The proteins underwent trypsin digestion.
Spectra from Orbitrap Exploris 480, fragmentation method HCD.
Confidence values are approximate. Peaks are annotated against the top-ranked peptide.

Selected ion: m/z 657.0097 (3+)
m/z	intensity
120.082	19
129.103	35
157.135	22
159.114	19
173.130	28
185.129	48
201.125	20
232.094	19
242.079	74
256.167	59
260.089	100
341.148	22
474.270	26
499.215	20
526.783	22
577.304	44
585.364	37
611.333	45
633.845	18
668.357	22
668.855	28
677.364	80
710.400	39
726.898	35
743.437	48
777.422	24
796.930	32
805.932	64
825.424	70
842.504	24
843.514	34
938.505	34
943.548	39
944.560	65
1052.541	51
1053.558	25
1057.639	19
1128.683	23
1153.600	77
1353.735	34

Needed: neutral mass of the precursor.
The calculation (m/z − 1.00728) × 3 returns 1968.007 Da.

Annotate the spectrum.
474.270 y4, 611.333 y5, 710.400 y6, 825.424 y7, 938.505 y8, 526.783 y9(2+), 1153.600 y10, 577.304 y10(2+), 633.845 y11(2+), 677.364 y12(2+), 726.898 y13(2+), 777.422 y14(2+), 805.932 y15(2+), 260.089 b3, 668.357 y12-H2O(2+), 668.855 y12-NH3(2+), 796.930 y15-H2O(2+), 242.079 b3-H2O, 341.148 b4-H2O, 499.215 b6-H2O, 232.094 a3, 173.130 internal TV-CO, 201.125 internal TV

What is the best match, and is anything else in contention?
#1 DGSVGTVSLTNLDVHDIAR (confidence 99%)
Probable co-eluting peptide: IAALTVSAPLIDK [z=2] - 185.129 b2, 256.167 b3, 585.364 y5, 743.437 y7, 842.504 y8, 943.548 y9